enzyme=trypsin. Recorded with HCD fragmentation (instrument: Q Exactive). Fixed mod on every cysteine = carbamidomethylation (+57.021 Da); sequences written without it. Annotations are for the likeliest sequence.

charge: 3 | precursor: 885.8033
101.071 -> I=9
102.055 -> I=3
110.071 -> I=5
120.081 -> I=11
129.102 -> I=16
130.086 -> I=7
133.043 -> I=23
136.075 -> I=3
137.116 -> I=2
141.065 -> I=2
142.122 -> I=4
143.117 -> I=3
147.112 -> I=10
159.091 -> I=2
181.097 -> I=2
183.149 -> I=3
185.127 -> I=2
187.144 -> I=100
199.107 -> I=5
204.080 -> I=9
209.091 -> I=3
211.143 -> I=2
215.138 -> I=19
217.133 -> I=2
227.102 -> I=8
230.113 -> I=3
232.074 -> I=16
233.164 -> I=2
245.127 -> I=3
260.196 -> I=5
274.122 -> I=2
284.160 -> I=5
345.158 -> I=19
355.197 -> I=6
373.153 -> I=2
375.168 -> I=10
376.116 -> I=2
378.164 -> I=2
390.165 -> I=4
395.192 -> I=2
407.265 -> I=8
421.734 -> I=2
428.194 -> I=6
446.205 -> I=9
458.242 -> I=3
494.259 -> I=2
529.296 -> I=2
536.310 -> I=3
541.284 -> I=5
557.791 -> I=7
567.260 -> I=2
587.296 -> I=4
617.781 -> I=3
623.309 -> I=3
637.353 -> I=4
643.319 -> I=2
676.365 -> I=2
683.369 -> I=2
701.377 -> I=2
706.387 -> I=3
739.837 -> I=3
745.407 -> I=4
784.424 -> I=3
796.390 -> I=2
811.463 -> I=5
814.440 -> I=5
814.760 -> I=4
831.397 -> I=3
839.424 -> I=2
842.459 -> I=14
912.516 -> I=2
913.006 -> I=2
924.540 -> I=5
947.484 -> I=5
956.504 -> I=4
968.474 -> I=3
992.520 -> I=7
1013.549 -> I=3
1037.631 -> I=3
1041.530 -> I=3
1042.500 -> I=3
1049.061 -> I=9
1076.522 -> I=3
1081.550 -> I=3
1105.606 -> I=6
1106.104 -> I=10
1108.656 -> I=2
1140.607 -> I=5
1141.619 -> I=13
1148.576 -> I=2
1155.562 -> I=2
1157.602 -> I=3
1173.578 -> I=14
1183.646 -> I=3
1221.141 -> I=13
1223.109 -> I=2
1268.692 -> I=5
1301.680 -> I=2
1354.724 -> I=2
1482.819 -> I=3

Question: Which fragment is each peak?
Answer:
Imm-E 102.055
Imm-F 120.081
y1-H2O+ 129.102
y1-NH3+ 130.086
Imm-C(cam) 133.043
Imm-Y 136.075
y1+ 147.112
int. PI-CO 183.149
int. AL 185.127
a2+ 187.144
int. PE-CO 199.107
int. CA-CO 204.080
int. PE-H2O 209.091
int. PI 211.143
b2+ 215.138
int. PE 227.102
int. CA 232.074
y2+ 260.196
int. IC 274.122
int. ICA 345.158
int. KPE 355.197
b3+ 375.168
int. FTE 378.164
int. PEY 390.165
y3+ 407.265
b4-H2O+ 428.194
b4+ 446.205
int. ICAL 458.242
y4+ 536.310
b5-H2O+ 541.284
y9++ 587.296
y5+ 637.353
y6+ 784.424
y15++ 912.516
y7+ 947.484
y16++ 992.520
y17++ 1049.061
y8+ 1076.522
y18++ 1105.606
y18++ isotope 1106.104
y9-H2O+ 1155.562
y9+ 1173.578
y20++ 1221.141
y10+ 1301.680
b12+ 1354.724
b13+ 1482.819

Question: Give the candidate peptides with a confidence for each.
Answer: TICALICGRPIVKPEYFTEFLK
Match probability: 99%
Competing matches: none

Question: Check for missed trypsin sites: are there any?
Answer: Missed sites: 0.

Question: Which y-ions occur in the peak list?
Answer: y1, y2, y3, y4, y5, y6, y7, y8, y9, y10, y15, y16, y17, y18 and y20.

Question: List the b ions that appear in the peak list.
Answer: b2, b3, b4, b12 and b13.